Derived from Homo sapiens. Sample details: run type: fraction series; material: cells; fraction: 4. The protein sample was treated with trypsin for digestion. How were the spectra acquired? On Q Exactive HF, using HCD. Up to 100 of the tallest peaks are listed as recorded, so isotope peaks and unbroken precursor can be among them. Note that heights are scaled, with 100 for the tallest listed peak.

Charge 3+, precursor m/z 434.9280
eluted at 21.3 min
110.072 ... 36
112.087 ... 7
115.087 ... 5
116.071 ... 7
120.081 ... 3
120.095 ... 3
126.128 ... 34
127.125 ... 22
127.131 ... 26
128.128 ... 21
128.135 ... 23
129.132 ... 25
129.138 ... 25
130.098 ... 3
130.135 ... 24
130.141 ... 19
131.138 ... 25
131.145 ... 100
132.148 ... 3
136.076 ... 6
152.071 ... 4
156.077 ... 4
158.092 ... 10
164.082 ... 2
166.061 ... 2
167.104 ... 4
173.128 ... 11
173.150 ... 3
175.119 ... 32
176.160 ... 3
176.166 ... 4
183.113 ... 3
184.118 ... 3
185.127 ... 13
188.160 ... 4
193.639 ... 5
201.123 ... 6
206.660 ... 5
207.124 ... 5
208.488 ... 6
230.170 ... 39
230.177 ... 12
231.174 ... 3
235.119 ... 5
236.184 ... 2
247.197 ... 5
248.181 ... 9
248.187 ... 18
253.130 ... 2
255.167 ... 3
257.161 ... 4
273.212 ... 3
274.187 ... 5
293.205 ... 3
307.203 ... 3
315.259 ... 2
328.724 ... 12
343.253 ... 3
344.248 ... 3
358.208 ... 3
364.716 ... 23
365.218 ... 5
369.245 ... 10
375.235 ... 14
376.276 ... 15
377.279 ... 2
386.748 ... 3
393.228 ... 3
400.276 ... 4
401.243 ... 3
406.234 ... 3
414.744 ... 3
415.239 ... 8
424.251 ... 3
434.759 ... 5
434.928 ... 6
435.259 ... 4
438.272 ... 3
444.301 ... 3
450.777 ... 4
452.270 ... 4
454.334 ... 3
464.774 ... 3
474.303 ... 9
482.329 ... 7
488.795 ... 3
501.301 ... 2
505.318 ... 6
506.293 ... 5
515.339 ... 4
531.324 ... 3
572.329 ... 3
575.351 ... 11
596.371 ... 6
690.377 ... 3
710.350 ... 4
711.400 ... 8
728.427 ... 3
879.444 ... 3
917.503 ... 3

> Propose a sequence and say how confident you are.
[TMT6plex]-RLNDTVTVR (prob. 99%)

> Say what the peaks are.
112.087: imm R-NH3, 126.128: reporter ion, 127.125: reporter ion, 127.131: reporter ion, 128.128: reporter ion, 128.135: reporter ion, 129.132: reporter ion, 129.138: reporter ion, 130.135: reporter ion, 130.141: reporter ion, 131.138: reporter ion, 131.145: reporter ion, 132.148: reporter ion iso1, 158.092: y1-NH3, 175.119: y1, 193.639: b1++, 230.170: intact tag, 231.174: intact tag iso1, 257.161: y2-NH3, 274.187: y2, 307.203: b3++, 358.208: y3-NH3, 364.716: b4++, 365.218: b4++ iso1, 375.235: y3, 401.243: internal-TVTV, 406.234: b5-H2O++, 415.239: b5++, 434.928: precursor+++, 435.259: precursor+++ iso1, 464.774: b6++, 474.303: y4, 482.329: b2-NH3, 506.293: b7-H2O++, 575.351: y5, 596.371: b3-NH3, 690.377: y6, 711.400: b4-NH3, 728.427: b4, 917.503: y8

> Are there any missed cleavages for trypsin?
The number of missed sites is 1: after R1.

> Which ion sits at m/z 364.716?
m/z: 364.716 | Ion: b4++ | Description: the first 4 residues (RLND), charge 2+